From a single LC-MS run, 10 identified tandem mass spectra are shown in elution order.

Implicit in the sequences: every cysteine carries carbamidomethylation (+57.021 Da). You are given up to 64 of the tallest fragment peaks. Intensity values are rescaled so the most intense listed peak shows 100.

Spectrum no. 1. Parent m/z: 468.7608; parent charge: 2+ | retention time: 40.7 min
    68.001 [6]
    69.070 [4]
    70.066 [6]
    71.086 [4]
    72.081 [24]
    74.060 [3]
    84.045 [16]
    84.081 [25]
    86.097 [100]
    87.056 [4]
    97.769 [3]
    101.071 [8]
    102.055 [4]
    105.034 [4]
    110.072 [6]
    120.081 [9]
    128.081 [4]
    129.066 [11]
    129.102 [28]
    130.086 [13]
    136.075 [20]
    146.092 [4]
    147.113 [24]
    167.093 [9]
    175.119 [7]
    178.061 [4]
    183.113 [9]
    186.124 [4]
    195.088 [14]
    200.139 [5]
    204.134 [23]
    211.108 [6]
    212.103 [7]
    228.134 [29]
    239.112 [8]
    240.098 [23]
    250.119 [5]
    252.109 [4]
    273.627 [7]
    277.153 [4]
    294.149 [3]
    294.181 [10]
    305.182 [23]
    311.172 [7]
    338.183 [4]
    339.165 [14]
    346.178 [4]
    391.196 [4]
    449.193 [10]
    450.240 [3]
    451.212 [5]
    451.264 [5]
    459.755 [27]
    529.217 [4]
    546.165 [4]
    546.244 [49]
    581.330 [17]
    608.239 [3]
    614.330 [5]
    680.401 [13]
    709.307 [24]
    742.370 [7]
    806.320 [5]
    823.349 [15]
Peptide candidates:
1) QQVLYTGK (99%)
Identified fragments: immonium V at 72.081 | immonium T at 74.060 | immonium Q-NH3 at 84.045 | immonium K-NH3 at 84.081 | immonium L/I at 86.097 | a1 at 101.071 | y1-H2O at 129.102 | y1-NH3 at 130.086 | immonium Y at 136.075 | y1 at 147.113 | y2-H2O at 186.124 | internal QV-CO at 200.139 | y2 at 204.134 | internal QV at 228.134 | b2-H2O at 239.112 | b2-NH3 at 240.098 | internal LY at 277.153 | y3 at 305.182 | b3-H2O at 338.183 | b3-NH3 at 339.165 | y4-H2O at 450.240 | b4-H2O at 451.264 | parent-H2O++ at 459.755 | y5 at 581.330 | b5-H2O at 614.330 | y6 at 680.401

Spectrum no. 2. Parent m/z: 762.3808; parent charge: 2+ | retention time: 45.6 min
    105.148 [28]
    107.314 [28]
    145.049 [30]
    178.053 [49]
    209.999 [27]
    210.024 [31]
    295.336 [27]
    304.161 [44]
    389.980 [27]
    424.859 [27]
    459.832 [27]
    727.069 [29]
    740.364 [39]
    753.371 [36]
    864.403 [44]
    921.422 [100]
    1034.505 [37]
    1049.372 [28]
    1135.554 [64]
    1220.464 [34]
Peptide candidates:
1) TSSLTLGSEEEKSR (90%)
Identified fragments: parent-H2O++ at 753.371 | y7 at 864.403 | y8 at 921.422 | y9 at 1034.505 | y10 at 1135.554

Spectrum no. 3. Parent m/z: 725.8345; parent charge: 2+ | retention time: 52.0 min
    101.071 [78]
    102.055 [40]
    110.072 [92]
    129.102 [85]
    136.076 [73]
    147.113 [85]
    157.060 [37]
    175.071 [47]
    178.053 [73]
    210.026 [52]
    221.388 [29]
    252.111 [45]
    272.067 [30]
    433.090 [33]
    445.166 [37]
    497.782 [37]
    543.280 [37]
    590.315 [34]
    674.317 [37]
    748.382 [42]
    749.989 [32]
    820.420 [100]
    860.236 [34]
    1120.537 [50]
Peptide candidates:
1) SDQNWMVEKGEK (90%)
Identified fragments: immonium Q at 101.071 | immonium E at 102.055 | y1-H2O at 129.102 | y1 at 147.113 | a2 at 175.071 | b4 at 445.166 | y5 at 590.315 | y7 at 820.420 | y9 at 1120.537

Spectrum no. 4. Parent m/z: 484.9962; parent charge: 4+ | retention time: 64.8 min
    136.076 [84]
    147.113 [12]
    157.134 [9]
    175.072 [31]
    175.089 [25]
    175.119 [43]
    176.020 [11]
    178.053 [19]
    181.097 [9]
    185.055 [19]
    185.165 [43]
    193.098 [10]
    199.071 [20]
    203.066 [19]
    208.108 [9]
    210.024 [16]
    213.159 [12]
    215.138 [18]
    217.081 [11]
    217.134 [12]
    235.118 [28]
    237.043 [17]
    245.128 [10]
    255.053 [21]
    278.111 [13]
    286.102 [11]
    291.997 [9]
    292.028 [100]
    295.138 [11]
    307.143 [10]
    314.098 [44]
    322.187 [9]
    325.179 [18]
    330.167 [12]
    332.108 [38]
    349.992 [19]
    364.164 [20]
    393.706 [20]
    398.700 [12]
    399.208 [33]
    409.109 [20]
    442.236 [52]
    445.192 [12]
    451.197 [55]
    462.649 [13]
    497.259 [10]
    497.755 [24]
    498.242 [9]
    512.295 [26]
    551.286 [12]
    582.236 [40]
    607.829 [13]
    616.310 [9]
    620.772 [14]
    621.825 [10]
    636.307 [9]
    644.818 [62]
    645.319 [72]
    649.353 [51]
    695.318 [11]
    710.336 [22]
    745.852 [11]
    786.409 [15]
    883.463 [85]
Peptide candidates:
1) IVNKDANKDPFLMSGCK (90%)
Identified fragments: y1 at 147.113 | a2 at 185.165 | b2 at 213.159 | y2 at 307.143 | y3 at 364.164 | y4 at 451.197 | y5 at 582.236 | b11++ at 621.825 | y6 at 695.318
Probable co-eluting peptide: DSEIAMGGYQPHHLSHR (4+, m/z 484.48): y1 at 175.119 | b2 at 203.066 | b3 at 332.108 | y3 at 399.208 | b4 at 445.192 | y4 at 512.295 | y5 at 649.353 | y6 at 786.409 | y7 at 883.463

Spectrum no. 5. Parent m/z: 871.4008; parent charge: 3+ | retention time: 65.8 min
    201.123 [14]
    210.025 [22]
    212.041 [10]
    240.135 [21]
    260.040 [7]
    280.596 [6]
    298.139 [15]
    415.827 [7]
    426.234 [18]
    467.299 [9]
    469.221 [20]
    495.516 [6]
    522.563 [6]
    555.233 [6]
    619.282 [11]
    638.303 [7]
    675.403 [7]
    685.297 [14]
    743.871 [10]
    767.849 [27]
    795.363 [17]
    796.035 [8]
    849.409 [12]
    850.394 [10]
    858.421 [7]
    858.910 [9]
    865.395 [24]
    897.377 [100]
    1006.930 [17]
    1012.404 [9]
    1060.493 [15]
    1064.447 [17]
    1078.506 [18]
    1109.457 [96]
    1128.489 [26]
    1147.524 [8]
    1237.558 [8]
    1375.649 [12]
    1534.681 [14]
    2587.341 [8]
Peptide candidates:
1) EVKKDGEYEPAEKPDPDTDYMR (90%)
Identified fragments: a2 at 201.123 | internal EPA at 298.139 | internal PAEK at 426.234 | b4-H2O at 467.299 | y3 at 469.221 | y9++ at 555.233 | y10++ at 619.282 | y5 at 685.297 | y13++ at 767.849 | y20+++ at 795.363 | b15-H2O++ at 849.409 | b15++ at 858.421 | parent-H2O+++ at 865.395 | y7 at 897.377 | y17++ at 1006.930 | y8 at 1012.404 | b9-H2O at 1060.493 | y18++ at 1064.447 | b9 at 1078.506 | y9 at 1109.457 | y19++ at 1128.489 | y10 at 1237.558 | b12 at 1375.649 | y13 at 1534.681

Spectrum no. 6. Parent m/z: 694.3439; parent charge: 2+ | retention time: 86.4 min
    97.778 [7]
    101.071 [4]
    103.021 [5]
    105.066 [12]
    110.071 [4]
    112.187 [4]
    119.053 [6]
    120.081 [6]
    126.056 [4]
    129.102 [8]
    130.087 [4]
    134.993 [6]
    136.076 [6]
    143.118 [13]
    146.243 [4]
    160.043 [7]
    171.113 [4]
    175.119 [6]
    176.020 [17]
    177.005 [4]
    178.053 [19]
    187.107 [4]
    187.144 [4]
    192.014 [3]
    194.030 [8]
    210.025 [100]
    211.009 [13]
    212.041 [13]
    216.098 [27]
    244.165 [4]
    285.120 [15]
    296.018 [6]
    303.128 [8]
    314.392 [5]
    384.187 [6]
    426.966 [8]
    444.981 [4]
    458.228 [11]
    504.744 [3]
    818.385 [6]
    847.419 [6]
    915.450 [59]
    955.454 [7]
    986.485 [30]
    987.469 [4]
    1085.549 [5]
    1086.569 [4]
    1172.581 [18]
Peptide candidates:
1) SQSVAPPQWTMR (99%)
Identified fragments: immonium Q at 101.071 | y1 at 175.119 | b2 at 216.098 | b3-H2O at 285.120 | b3 at 303.128 | b4-H2O at 384.187 | y7++ at 458.228 | y6 at 818.385 | y7 at 915.450 | y8 at 986.485 | y9 at 1085.549 | y10 at 1172.581

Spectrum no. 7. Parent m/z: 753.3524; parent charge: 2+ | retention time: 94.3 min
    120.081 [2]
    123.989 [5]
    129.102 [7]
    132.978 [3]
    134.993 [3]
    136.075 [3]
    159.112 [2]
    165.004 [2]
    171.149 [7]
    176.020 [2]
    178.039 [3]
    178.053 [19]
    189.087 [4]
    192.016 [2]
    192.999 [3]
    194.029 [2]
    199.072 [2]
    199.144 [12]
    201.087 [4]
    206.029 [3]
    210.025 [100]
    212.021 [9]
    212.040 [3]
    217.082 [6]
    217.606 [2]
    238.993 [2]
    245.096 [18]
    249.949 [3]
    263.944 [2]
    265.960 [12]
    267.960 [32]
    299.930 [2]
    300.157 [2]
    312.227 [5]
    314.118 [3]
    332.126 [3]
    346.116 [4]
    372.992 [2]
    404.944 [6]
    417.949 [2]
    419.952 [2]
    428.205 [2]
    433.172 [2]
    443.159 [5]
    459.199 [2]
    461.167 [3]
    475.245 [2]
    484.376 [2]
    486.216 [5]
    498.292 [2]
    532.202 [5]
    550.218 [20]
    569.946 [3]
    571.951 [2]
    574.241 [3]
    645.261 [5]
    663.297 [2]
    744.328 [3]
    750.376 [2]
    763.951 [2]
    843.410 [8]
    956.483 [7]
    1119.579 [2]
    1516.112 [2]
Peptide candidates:
1) VVIADCGQLPM[Oxidation]SEA (90%)
Identified fragments: a2 at 171.149 | b2 at 199.144 | y2-H2O at 201.087 | b3 at 312.227 | y5-CH4SO at 486.216 | b5 at 498.292 | y5-H2O at 532.202 | y5 at 550.218 | y6 at 663.297 | b8 at 843.410 | b9 at 956.483

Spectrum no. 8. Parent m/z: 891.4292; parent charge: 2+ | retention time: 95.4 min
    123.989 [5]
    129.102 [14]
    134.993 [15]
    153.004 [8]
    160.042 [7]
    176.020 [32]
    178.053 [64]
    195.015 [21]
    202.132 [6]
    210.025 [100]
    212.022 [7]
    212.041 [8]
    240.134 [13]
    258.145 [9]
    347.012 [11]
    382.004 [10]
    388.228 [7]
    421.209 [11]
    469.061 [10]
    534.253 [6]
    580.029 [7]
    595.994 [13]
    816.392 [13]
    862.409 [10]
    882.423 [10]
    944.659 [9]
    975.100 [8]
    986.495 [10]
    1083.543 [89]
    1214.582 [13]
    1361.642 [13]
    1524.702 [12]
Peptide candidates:
1) EKYFMPGLSPEDAAAR (90%)
Identified fragments: b2-H2O at 240.134 | b2 at 258.145 | y4 at 388.228 | b3 at 421.209 | y8 at 816.392 | parent-H2O++ at 882.423 | y10 at 986.495 | y11 at 1083.543 | y12 at 1214.582 | y13 at 1361.642 | y14 at 1524.702

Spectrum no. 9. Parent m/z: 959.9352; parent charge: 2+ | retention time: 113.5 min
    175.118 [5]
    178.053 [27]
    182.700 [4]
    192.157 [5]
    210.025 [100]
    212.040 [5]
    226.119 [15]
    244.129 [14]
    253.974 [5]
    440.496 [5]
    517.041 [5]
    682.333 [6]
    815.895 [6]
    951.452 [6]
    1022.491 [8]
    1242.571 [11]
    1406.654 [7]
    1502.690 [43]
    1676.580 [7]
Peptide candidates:
1) [Acetyl]-MDKPYGYASVSMSGIDR (90%)
Identified fragments: y1 at 175.118 | y15++ at 815.895 | y9 at 951.452 | y10 at 1022.491 | y12 at 1242.571 | y14 at 1502.690

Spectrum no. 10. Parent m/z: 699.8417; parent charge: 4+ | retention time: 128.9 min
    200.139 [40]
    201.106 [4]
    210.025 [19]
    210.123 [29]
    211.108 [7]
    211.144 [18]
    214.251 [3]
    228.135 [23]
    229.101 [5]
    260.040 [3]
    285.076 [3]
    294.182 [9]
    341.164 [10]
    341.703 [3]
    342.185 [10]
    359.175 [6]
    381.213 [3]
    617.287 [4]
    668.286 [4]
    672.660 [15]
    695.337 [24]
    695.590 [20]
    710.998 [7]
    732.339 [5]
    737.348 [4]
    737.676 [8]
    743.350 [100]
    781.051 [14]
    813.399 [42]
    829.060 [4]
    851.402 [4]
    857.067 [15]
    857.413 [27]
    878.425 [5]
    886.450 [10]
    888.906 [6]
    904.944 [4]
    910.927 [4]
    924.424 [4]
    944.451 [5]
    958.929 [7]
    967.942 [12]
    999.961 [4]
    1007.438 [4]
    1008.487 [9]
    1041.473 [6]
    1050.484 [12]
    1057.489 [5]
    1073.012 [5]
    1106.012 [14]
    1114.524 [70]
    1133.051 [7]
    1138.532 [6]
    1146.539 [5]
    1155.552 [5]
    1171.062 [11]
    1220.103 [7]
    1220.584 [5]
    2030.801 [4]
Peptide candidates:
1) QVMPLPDEDVFRFERENAGNASFK (90%)
Identified fragments: a2 at 200.139 | internal MP-CO at 201.106 | b2-H2O at 210.123 | b2-NH3 at 211.108 | internal PL at 211.144 | b2 at 228.135 | internal MP at 229.101 | y2 at 294.182 | b3-H2O at 341.164 | internal MPL at 342.185 | b3 at 359.175 | y3 at 381.213 | y17+++ at 672.660 | parent-H2O++++ at 695.337 | parent-NH3++++ at 695.590 | y18+++ at 710.998 | y19+++ at 743.350 | y20+++ at 781.051 | y21+++ at 813.399 | y22+++ at 857.067 | y15++ at 886.450 | y17-NH3++ at 999.961 | y17++ at 1008.487 | y18-NH3++ at 1057.489 | y19-NH3++ at 1106.012 | y19++ at 1114.524 | y20++ at 1171.062

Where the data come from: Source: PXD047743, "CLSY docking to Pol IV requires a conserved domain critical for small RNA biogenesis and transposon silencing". In terms of species, the sample is from Arabidopsis thaliana. The sample: material: flowers, immunoprecipitated. The protein sample was treated with trypsin for digestion. MS instrument: Q Exactive.